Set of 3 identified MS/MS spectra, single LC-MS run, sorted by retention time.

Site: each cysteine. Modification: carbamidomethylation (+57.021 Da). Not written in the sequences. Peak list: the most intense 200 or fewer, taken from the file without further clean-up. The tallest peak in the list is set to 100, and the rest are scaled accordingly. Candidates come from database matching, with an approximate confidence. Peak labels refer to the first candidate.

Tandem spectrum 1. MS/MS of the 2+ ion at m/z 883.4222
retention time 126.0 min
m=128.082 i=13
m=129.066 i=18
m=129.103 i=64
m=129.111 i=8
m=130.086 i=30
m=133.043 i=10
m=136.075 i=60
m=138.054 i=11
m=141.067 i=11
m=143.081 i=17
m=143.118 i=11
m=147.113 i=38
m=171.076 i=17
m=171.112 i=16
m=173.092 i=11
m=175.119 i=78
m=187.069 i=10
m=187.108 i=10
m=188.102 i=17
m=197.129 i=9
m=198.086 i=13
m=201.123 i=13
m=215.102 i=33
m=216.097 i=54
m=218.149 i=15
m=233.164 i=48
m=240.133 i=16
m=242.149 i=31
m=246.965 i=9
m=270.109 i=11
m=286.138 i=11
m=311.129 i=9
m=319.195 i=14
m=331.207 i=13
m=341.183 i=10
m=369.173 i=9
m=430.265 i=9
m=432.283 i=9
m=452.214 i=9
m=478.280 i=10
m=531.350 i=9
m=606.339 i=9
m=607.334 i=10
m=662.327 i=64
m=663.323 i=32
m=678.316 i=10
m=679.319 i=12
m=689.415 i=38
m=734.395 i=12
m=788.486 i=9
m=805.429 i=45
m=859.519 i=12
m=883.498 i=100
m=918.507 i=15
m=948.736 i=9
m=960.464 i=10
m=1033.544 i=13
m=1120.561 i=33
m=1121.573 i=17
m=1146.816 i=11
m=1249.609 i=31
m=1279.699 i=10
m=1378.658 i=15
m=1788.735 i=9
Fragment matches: [(175.12, "y1"), (187.11, "a2"), (215.10, "b2"), (286.14, "b3"), (331.21, "y3"), (369.17, "b4-H2O"), (478.28, "y4"), (606.34, "y5"), (734.40, "y6"), (805.43, "y7"), (918.51, "y8"), (1033.54, "y9"), (1120.56, "y10"), (1121.57, "y10 M+1"), (1249.61, "y11"), (1378.66, "y12")]
Putative peptide: VDATEESDLAQQFGVR selected as M+1
P(correct): 0.99
Mods: none; Matched intensity: 26%; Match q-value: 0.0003; Neutral mass: 1764.830 Da (M+1 peak)

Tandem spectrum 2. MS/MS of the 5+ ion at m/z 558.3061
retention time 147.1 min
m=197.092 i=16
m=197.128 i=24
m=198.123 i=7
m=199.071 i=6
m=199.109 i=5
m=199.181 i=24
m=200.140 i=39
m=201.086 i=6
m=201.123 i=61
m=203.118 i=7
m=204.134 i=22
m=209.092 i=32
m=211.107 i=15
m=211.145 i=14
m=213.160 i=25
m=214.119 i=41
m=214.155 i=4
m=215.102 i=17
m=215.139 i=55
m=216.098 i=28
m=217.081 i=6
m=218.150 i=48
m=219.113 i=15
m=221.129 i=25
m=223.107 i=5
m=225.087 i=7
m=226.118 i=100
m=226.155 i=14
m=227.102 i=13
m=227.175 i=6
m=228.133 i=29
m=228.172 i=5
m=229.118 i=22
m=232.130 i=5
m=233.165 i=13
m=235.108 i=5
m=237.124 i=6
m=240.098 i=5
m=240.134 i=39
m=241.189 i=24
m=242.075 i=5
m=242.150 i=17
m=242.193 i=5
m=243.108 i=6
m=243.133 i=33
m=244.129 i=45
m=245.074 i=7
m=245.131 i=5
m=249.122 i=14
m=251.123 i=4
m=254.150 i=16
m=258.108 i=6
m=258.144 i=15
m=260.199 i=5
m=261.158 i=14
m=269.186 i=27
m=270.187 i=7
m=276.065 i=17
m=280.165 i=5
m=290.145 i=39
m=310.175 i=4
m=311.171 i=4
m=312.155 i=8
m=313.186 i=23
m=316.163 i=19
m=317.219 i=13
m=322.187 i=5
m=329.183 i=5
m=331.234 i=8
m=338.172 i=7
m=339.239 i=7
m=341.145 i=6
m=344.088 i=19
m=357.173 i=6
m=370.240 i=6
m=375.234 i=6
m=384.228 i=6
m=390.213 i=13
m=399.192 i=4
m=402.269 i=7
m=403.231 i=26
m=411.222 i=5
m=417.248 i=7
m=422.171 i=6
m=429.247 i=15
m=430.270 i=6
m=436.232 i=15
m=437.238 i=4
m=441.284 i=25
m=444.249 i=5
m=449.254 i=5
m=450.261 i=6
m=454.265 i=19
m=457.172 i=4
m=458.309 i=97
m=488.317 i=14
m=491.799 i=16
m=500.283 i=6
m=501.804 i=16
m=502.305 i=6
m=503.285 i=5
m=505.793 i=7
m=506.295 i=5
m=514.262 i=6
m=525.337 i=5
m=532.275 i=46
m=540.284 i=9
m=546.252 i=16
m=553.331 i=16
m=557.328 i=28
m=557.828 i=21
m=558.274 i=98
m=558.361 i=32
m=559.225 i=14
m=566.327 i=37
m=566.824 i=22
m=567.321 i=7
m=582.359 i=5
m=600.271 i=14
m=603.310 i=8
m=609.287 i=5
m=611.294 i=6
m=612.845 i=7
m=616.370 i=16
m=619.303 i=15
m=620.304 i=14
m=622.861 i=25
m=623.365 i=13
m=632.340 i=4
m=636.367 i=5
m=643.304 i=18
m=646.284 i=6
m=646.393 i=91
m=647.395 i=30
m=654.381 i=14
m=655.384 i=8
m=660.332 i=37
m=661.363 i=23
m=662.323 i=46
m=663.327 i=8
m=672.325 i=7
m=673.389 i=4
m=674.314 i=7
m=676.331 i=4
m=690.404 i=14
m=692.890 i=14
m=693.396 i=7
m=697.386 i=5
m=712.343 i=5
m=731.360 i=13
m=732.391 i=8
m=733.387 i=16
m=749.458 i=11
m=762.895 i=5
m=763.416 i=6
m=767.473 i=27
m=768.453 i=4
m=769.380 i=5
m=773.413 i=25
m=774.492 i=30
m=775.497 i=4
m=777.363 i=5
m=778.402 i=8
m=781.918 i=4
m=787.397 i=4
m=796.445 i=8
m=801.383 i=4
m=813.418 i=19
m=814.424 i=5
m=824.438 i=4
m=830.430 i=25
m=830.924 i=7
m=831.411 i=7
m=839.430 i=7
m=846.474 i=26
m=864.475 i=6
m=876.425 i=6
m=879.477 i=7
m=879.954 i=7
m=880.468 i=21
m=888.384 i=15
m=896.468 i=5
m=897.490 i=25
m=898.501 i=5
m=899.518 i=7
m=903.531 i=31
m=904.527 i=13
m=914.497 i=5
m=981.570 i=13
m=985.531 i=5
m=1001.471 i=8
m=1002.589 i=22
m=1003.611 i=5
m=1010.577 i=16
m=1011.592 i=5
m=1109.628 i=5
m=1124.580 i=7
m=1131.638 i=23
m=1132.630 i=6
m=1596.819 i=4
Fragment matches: [(200.14, "y2-H2O"), (201.12, "y2-NH3"), (218.15, "y2"), (226.12, "b2-H2O"), (227.10, "b2-NH3"), (244.13, "b2"), (245.13, "b2 M+1"), (313.19, "a3"), (316.16, "int. PFA"), (331.23, "y3"), (339.24, "int. KPL"), (390.21, "b7-NH3(2+)"), (402.27, "y4"), (403.23, "int. FAIA"), (429.25, "int. PFAI"), (449.25, "b8(2+)"), (454.27, "b4"), (500.28, "int. PFAIA"), (501.80, "y9(2+)"), (502.31, "y9(2+) M+1"), (505.79, "b9(2+)"), (506.30, "b9(2+) M+1"), (553.33, "int. PLKDV"), (566.33, "y10(2+)"), (566.82, "y10(2+) M+1"), (567.32, "y10(2+) M+2"), (582.36, "b5"), (612.85, "b11(2+)"), (622.86, "y11(2+)"), (623.37, "y11(2+) M+1"), (646.39, "y6"), (647.40, "y6 M+1"), (654.38, "int. PLKDVT"), (655.38, "int. PLKDVT M+1"), (673.39, "y12(2+)"), (692.89, "y13-H2O(2+)"), (693.40, "y13-H2O(2+) M+1"), (697.39, "b6"), (762.90, "b14-H2O(2+)"), (773.41, "y14-NH3(2+)"), (774.49, "y7"), (775.50, "y7 M+1"), (781.92, "y14(2+)"), (796.45, "b7"), (830.43, "y15-H2O(2+)"), (839.43, "y15(2+)"), (879.48, "b8-H2O"), (879.95, "y16-H2O(2+)"), (880.47, "b8-NH3"), (897.49, "b8"), (898.50, "b8 M+1"), (903.53, "y8"), (904.53, "y8 M+1"), (1002.59, "y9"), (1010.58, "b9"), (1131.64, "y10")]
Putative peptide: DKPLKDVTIVDCGTIEVEKPFAIAK selected as M+1
P(correct): 0.99
Mods: only the fixed ones; Matched intensity: 36%; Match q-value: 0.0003; Neutral mass: 2786.494 Da (M+1 peak)

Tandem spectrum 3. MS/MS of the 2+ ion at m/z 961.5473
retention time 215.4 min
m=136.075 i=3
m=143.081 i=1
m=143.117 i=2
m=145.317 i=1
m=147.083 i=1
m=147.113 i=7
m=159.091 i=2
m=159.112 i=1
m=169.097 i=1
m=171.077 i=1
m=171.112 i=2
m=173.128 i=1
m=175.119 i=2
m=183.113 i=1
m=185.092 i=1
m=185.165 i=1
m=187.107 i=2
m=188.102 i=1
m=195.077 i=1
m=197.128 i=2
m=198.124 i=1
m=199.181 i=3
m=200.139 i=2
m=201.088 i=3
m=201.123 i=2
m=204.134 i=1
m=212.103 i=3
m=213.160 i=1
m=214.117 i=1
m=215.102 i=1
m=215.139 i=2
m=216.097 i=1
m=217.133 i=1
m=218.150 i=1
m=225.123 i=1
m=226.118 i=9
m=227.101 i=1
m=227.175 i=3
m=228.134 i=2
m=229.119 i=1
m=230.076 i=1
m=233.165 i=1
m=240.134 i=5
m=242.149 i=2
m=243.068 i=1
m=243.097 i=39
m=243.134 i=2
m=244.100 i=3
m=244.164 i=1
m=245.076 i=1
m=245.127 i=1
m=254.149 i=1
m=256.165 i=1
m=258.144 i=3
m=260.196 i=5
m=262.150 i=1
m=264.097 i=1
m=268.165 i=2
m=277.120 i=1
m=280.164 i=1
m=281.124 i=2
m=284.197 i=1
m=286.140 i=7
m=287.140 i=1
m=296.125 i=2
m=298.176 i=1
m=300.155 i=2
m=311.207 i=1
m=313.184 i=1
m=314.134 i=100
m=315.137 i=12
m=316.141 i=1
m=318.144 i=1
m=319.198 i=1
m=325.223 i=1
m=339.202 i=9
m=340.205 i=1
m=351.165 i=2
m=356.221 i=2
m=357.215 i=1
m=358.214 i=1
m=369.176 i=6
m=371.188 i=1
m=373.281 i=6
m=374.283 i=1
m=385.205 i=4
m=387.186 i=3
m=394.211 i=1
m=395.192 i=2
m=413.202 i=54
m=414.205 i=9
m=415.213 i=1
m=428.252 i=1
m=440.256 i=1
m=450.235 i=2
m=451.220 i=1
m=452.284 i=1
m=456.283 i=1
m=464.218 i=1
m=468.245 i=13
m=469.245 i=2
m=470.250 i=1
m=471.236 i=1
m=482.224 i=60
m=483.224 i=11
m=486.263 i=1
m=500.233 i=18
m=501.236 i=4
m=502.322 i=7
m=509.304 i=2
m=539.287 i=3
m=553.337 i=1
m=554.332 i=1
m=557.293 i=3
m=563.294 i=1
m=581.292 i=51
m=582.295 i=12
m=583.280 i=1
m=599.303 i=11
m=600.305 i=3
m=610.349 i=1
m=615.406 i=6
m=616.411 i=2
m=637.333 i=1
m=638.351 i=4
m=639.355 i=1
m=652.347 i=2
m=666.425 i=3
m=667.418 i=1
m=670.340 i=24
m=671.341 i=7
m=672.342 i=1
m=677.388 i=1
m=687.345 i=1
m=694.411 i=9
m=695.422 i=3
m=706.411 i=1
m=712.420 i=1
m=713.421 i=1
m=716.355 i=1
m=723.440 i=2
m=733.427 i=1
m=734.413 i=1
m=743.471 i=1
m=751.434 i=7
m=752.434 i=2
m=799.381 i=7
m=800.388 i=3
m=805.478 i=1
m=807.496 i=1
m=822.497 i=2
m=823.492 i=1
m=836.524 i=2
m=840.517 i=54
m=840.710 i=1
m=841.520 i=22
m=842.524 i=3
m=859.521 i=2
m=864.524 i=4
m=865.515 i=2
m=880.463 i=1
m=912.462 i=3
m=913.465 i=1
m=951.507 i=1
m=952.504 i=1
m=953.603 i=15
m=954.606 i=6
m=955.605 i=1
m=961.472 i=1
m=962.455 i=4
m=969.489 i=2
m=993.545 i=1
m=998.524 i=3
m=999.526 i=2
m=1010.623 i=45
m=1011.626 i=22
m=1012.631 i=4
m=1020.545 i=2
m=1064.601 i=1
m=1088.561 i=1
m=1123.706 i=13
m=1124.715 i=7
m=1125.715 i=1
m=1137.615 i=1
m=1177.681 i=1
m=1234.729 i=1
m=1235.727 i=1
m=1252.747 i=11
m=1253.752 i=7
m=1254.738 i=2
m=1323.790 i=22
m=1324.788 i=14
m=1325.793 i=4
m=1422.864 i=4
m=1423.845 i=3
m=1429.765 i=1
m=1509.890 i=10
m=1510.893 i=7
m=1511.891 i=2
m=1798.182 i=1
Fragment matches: [(147.11, "y1"), (240.13, "int. AVS-H2O"), (258.14, "int. AVS"), (260.20, "y2"), (268.17, "int. GLP"), (284.20, "int. LGL"), (300.16, "int. VAE"), (339.20, "int. LPQ"), (340.21, "int. LPQ M+1"), (357.22, "int. AVSV"), (373.28, "y3"), (374.28, "y3 M+1"), (387.19, "int. SVAE"), (452.28, "int. LPQL"), (468.25, "int. PQLE"), (469.25, "int. PQLE M+1"), (470.25, "int. PQLE M+2"), (502.32, "y4"), (615.41, "y5"), (616.41, "y5 M+1"), (652.35, "b7-H2O"), (694.41, "int. PQLELL"), (743.47, "y6"), (822.50, "y7-H2O"), (840.52, "y7"), (841.52, "y7 M+1"), (842.52, "y7 M+2"), (953.60, "y8"), (954.61, "y8 M+1"), (955.61, "y8 M+2"), (969.49, "b10"), (1010.62, "y9"), (1011.63, "y9 M+1"), (1012.63, "y9 M+2"), (1123.71, "y10"), (1124.72, "y10 M+1"), (1125.72, "y10 M+2"), (1234.73, "y11-H2O"), (1235.73, "y11-H2O M+1"), (1252.75, "y11"), (1253.75, "y11 M+1"), (1323.79, "y12"), (1324.79, "y12 M+1"), (1325.79, "y12 M+2"), (1422.86, "y13"), (1509.89, "y14"), (1510.89, "y14 M+1"), (1511.89, "y14 M+2")]
Putative peptide: (+43.01)-AQAVSVAELGLPQLELLK
P(correct): 0.85
Close rivals: other (0.15)
Mods: carbamylation on the N-terminus; Precursor error: -4.4 ppm; Matched intensity: 37%; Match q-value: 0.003; Neutral mass: 1921.080 Da

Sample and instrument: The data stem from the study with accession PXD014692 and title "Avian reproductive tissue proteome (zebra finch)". The sample originates from Taeniopygia guttata. The study characterises the germline-restricted chromosome (GRC) of the zebra finch and tests whether GRC-linked gene paralogs are translated. Testes from seven males and ovaries from two females were analysed by gel-fractionated shotgun proteomics, searching for peptides specific to GRC-linked versus autosomal paralogs. Sample details: run type: fraction series; extract: RIPA buffer protein extract, SDS-PAGE in-gel tryptic digest. Protein digestion was performed with trypsin. The measurements used Q Exactive as the mass spectrometer and HCD for fragmentation.